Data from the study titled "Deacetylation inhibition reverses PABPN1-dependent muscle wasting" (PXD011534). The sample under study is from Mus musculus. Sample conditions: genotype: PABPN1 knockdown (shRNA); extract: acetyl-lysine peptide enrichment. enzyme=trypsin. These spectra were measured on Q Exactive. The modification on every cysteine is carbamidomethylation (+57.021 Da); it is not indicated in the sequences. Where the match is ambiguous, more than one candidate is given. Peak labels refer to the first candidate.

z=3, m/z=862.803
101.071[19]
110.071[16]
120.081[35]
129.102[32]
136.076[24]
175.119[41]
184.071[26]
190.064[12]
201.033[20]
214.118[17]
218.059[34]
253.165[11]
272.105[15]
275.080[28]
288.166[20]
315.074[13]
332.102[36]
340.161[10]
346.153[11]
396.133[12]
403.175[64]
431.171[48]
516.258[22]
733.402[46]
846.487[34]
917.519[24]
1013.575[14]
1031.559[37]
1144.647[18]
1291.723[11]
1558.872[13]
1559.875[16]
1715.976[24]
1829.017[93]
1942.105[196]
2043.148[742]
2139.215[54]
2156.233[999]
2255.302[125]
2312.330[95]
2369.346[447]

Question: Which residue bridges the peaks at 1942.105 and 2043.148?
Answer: The gap comes to 101.043. The residue that fits is threonine (T), residue mass 101.048.

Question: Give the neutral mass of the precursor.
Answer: Computed: 2585.387 Da. Method: (m/z − 1.00728) × 3.

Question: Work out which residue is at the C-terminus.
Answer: It is arginine (R).

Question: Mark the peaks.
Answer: 175.119 = y1; 733.402 = y6; 846.487 = y7; 917.519 = y8; 1031.559 = y9; 1144.647 = y10; 1291.723 = y11; 1558.872 = y13; 1829.017 = y15; 1942.105 = y16; 2043.148 = y17; 2156.233 = y18; 2255.302 = y19; 2312.330 = y20; 2369.346 = y21; 218.059 = b2; 275.080 = b3; 332.102 = b4; 431.171 = b5; 516.258 = y4-NH3; 2139.215 = y18-NH3; 190.064 = a2; 403.175 = a5; 214.118 = internal GGV; 120.081 = F immonium; 1559.875 = y13 M+1

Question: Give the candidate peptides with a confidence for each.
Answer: GCGGVITLNRPK(+42.01)FLNALSLNMIR
Confidence: 99%
Alternatives: none close

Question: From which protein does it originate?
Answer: 3-hydroxyisobutyryl-CoA hydrolase, mitochondrial (Hibch, Q8QZS1), residues 43 to 65.

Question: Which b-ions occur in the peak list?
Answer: b2, b3, b4 and b5.

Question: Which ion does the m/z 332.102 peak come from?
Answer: m/z 332.102 is labelled b4, which refers to the first 4 residues (GCGG), charge 1+.

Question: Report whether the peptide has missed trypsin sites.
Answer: None were missed.